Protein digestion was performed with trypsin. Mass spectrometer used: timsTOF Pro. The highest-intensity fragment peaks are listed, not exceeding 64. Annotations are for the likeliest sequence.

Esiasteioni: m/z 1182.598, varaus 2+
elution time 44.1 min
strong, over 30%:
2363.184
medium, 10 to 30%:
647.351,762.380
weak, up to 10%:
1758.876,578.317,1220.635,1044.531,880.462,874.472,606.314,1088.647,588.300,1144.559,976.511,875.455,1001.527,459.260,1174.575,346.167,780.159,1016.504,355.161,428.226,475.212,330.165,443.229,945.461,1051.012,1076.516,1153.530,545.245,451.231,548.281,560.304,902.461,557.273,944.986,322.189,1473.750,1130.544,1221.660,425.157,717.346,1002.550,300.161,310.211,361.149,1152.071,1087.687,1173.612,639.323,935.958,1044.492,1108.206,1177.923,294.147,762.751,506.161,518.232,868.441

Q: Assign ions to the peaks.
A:
y2+: 322.19
int SIE: 330.17
int EPQ: 355.16
y3+: 451.23
b4-H2O+: 459.26
a5+: 578.32
b5-H2O+: 588.30
b5+: 606.31
y5+: 647.35
y6+: 762.38
a8+: 874.47
y7+: 875.46
b8+: 902.46
y16-NH3++: 935.96
y8+: 976.51
b9+: 1016.50
y18++: 1044.53
b10+: 1144.56
y10+: 1220.64
y15+: 1758.88

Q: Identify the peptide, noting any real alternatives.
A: LYSIEPQANQPFTIDPVEFR (confidence 99%)

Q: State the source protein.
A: Lipopolysaccharide biosynthesis protein (CCNA_00667, A0A0H3C6B7), residues 342 to 361.

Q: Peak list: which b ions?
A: b5, b8, b9 and b10.

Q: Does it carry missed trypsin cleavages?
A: No missed sites.